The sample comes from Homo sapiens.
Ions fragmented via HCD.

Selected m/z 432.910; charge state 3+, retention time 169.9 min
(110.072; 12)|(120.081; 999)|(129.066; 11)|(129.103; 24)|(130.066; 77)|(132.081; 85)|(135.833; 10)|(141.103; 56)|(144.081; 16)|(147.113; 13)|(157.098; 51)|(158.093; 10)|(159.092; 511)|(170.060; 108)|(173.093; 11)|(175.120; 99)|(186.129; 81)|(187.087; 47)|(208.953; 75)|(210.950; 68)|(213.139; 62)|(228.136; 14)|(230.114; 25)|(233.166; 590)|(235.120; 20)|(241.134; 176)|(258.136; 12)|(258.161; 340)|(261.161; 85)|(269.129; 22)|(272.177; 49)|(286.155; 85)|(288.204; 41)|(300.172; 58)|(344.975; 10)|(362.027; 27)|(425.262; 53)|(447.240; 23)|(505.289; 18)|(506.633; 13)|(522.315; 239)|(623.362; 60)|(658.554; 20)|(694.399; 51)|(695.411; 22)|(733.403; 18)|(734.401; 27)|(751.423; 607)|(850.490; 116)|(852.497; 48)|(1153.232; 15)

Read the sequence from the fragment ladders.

The precursor m/z of 432.910 at charge 3+ translates to a neutral mass of 1295.708 Da.

Reading from the C-terminal end, the y series starts at water plus a proton (19.018):
y1 175.120: +156.102 = R
y2 288.204: +113.084 = L/I
y3 425.262: +137.058 = H
y4 522.315: +97.053 = P
y5 623.362: +101.047 = T
y6 694.399: +71.037 = A
y7 751.423: +57.024 = G
y8 850.490: +99.067 = V
From the end of the y ladder to the whole peptide (MH+): 446.23 = an unread stretch

b ladder (N-terminus first), start = proton (1.007):
b2 261.161: +260.154 = a gap that could be F + L/I
b3 447.240: +186.079 = W

Result: [gap 260.154]WVGATPHLR, incomplete where a mass is shown. Any L could be I.

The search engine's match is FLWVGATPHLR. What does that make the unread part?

260.154 Da is FL, whose residues add up to 260.152.
Whole peptide: calculated 1295.714 Da, measured 1295.708.

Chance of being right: 90%
Interpreted peaks:
120.08 Imm-F
751.42 y7
233.17 a2
159.09 Imm-W
258.16 internal WV-CO
522.32 y4
850.49 y8
175.12 y1
286.16 internal WV
261.16 b2
623.36 y5
300.17 internal LW
425.26 y3
157.10 internal VG
694.40 y6
272.18 internal LW-CO
288.20 y2
734.40 y7-NH3
230.11 internal GAT
129.10 internal VG-CO
447.24 b3
235.12 internal PH
505.29 y4-NH3
228.14 internal VGA
110.07 Imm-H
129.07 internal GA
173.09 internal AT
158.09 y1-NH3